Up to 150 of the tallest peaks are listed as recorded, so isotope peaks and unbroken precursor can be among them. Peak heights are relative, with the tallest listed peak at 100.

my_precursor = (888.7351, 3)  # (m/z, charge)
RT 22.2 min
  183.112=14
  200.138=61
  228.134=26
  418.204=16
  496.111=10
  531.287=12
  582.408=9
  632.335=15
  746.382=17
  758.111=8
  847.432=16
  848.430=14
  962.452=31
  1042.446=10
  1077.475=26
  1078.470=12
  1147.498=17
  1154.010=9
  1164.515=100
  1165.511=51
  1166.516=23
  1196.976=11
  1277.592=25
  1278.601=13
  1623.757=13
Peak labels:
418.204  y3 +NER
531.287  y4 +I
632.335  y5 +T
746.382  y6 +N
847.432  y7 +T
962.452  y8 +D
1077.475  y9 +D
1164.515  y10 +S
1277.592  y11 +I
1623.757  y14 +MNT
228.134  b2 +NL
1147.498  y10-NH3
200.138  a2
848.430  y7 isotope
1078.470  y9 isotope
1165.511  y10 isotope
1166.516  y10 2nd isotope
1278.601  y11 isotope
Hits: {"NLNNNDNKNMNTISDDTNTINER": 0.99}
Mass error: -0.3 ppm
Share of listed intensity explained: 87%
Cleavages seen: 11 of 22
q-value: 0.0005
Measured neutral mass: 2663.183 Da

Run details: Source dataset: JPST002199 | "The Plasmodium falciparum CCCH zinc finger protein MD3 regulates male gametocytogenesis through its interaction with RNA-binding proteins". Sample details: organism: Plasmodium falciparum. The protease used was trypsin. Acquired with HCD fragmentation.